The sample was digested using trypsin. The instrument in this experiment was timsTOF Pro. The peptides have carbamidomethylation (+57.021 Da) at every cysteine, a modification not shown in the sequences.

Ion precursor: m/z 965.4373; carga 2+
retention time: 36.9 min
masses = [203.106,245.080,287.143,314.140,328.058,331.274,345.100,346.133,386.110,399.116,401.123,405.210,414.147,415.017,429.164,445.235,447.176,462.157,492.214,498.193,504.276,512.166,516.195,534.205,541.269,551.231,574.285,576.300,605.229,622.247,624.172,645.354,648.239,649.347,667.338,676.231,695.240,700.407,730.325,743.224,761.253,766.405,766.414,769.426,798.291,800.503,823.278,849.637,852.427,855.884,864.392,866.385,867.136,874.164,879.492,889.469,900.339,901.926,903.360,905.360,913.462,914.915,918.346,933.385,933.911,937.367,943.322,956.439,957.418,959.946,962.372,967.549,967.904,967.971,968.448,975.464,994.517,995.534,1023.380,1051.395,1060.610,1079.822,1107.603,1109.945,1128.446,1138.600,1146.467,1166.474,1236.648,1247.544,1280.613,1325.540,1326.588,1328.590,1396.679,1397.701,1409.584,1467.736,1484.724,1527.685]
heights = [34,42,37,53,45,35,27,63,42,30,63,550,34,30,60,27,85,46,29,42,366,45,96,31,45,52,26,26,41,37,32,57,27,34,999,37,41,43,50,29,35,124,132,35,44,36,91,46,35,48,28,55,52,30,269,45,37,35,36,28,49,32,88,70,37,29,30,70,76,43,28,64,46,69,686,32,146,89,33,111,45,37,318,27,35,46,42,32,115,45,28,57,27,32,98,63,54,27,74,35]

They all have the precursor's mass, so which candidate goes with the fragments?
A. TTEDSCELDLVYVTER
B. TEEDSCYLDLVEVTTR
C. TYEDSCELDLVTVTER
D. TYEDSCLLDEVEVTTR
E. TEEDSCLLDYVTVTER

Result: A, TTEDSCELDLVYVTER. How many b and y ions does each candidate match? 16 for A, 2 for B, 4 for C, 2 for D and 4 for E.

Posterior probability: 0.99
What each peak is:
- y3, 405.210
- y4, 504.276
- y5, 667.338
- y6, 766.405
- y7, 879.492
- y8, 994.517
- y9, 1107.603
- y10, 1236.648
- y11, 1396.679
- y14^2, 864.392
- y15^2, 914.915
- b2, 203.106
- b4, 447.176
- b5, 534.205
- b7, 823.278
- b9, 1051.395
- y14-NH3^2, 855.884
- b3-H2O, 314.140
- b4-H2O, 429.164
- b5-H2O, 516.195
- b6-H2O, 676.231
- b8-H2O, 918.346
- b10-H2O, 1146.467
- parent-H2O^2, 956.439